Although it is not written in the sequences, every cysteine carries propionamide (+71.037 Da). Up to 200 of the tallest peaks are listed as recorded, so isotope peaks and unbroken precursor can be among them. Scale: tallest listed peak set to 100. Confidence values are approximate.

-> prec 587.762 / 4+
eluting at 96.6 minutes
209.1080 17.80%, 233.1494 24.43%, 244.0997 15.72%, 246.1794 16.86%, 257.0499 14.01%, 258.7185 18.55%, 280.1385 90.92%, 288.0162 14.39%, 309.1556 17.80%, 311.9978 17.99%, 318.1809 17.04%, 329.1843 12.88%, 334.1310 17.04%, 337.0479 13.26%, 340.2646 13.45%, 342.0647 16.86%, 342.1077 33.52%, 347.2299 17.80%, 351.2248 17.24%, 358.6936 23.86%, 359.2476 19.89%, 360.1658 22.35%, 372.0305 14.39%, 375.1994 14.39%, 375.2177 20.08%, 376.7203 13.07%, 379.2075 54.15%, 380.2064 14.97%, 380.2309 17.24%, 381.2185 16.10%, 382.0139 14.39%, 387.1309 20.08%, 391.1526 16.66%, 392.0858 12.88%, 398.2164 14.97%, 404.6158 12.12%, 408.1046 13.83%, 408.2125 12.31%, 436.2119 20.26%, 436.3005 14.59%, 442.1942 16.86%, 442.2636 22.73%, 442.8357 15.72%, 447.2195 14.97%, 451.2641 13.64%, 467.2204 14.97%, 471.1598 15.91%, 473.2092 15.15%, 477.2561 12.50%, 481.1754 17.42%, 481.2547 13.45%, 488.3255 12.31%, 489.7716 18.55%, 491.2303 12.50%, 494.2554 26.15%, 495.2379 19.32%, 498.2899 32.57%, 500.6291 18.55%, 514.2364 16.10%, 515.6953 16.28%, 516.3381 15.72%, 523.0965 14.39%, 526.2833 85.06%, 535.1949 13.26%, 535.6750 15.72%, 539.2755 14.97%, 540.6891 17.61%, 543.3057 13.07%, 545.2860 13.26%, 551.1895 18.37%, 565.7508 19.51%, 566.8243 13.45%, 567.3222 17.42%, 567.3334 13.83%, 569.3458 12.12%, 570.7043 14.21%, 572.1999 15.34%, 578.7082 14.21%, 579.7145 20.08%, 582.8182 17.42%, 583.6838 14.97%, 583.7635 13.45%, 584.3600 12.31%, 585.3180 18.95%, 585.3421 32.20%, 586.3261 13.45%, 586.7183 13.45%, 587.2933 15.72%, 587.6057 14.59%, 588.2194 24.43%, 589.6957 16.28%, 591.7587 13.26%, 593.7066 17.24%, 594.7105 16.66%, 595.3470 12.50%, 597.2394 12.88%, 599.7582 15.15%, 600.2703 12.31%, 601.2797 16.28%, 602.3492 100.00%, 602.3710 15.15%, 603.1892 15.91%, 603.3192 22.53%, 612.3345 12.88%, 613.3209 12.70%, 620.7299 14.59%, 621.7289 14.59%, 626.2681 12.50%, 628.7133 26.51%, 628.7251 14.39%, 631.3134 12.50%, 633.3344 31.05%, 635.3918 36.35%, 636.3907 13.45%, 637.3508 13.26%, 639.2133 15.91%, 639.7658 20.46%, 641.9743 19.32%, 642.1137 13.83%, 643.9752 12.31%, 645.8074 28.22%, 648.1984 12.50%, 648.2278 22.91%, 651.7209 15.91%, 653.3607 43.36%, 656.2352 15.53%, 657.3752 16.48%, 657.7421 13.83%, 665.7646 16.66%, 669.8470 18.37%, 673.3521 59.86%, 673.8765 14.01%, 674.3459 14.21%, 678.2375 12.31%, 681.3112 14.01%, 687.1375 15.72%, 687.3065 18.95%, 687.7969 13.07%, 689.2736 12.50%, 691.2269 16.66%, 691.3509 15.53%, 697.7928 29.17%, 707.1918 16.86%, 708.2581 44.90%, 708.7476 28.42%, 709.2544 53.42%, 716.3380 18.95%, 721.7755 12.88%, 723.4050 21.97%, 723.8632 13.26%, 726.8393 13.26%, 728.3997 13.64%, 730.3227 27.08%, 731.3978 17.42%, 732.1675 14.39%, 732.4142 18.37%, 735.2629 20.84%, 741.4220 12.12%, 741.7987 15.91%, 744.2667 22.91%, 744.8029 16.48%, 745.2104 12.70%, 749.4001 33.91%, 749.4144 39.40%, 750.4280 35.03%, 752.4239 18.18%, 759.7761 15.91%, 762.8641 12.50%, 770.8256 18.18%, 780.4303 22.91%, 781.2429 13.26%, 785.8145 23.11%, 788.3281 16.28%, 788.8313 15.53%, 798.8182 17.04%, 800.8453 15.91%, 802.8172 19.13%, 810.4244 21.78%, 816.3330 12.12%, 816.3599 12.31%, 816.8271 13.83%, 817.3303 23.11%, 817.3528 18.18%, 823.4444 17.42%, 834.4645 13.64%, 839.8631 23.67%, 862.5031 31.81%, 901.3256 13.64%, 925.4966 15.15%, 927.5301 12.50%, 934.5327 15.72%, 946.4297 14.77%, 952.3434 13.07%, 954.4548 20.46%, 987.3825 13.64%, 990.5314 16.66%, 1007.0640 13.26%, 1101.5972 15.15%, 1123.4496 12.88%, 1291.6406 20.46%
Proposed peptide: AAHVFFTDSCPDALFNELVK with an iron(III) ion in place of three protons (+52.911 Da); the site is not settled (90%)
Protein match: Syntaxin-binding protein 1 (STXBP1, P61764)
Position in protein: 101-120
Observed mass: 2347.019 Da
Labelled peaks: 246.1794 y2, 280.1385 b3, 375.1994 internal LFN, 375.2177 y6^2, 379.2075 b4, 436.2119 b8-H2O^2, 526.2833 b5, 585.3180 y5-NH3, 586.3261 y5-NH3 isotope, 599.7582 y10^2, 602.3492 y5, 673.3521 b6, 708.2581 b12^2, 730.3227 y12^2, 731.3978 y6-H2O, 749.4144 y6, 862.5031 y7

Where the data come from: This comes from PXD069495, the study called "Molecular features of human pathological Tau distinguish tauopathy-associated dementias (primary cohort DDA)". Derived from Homo sapiens. Sample conditions: material: cerebral cortex; clinical group: Alzheimer disease; extract: sarkosyl-insoluble fraction. The enzyme used for digestion was trypsin. Spectra from timsTOF Pro.